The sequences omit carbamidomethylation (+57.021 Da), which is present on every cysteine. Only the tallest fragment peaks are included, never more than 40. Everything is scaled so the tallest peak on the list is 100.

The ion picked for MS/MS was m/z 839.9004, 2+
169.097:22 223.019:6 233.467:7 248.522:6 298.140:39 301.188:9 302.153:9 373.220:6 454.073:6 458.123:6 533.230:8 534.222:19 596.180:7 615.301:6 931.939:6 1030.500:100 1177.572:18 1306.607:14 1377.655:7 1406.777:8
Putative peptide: GFPAEFPMYLSYTR
P(correct): 0.90
Could also be: n/a
Modifications: none
Theoretical neutral mass: 1677.7861 Da
Explained intensity: 67%
Bonds covered: 4 of 13
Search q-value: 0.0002
Protein: Casein kinase I isoform alpha (kin-19, P42168)
Protein positions: 250-263
Species: Caenorhabditis elegans
Observed mass: 1677.786 Da
Order not fixed by the main ion series: G1-P3, P7-R14
Matched peaks:
* 1030.500 = y8
* 1177.572 = y9
* 1306.607 = y10
* 1377.655 = y11
* 302.153 = b3
* 169.097 = internal PA
* 298.140 = internal PAE

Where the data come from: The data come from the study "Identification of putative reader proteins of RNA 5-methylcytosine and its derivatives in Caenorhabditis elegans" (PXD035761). Species sampled: Caenorhabditis elegans. Conditions of this sample: material: whole worm lysate, RNA bait pulldown; time: gravid adult; medium: NGM plates with E. coli HB101. The protease here was trypsin. Spectra from Q Exactive. Note that fragments of known charge are reported as if singly charged.